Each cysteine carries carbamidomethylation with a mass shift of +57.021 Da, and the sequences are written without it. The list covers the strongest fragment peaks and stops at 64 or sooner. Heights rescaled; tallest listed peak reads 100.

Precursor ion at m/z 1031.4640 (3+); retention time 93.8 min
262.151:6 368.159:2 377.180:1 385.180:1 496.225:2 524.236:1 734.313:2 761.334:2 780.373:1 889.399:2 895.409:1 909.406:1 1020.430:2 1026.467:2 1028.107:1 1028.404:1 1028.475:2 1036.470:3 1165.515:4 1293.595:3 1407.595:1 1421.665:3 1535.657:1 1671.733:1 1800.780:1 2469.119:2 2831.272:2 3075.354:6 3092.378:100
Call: [Gln->pyro-Glu]-QQQQQHQFEQQNHQQQQQQQFDSR (99%)
Modifications: cyclisation to pyroglutamate on the N-terminus | Formula: C127H186N46O46 | Bonds covered: 14 of 23 | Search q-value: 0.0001
Annotation: {"y2": 262.15, "y3": 377.18, "y4": 524.24, "y6": 780.37, "y13": 1671.73, "y19": 2469.12, "b3": 368.16, "b4": 496.23, "b6": 761.33, "b7": 889.40, "b8": 1036.47, "b9": 1165.52, "b12": 1535.66, "b14": 1800.78, "b22": 2831.27, "b16-17^2": 1020.43, "b22-17^2": 1407.60, "prec": 3092.38}

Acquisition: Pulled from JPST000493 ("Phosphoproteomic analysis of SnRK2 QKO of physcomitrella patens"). Conditions of this sample: organism: Physcomitrella patens. Peptides were generated by digestion with trypsin. Recorded on TripleTOF 5600.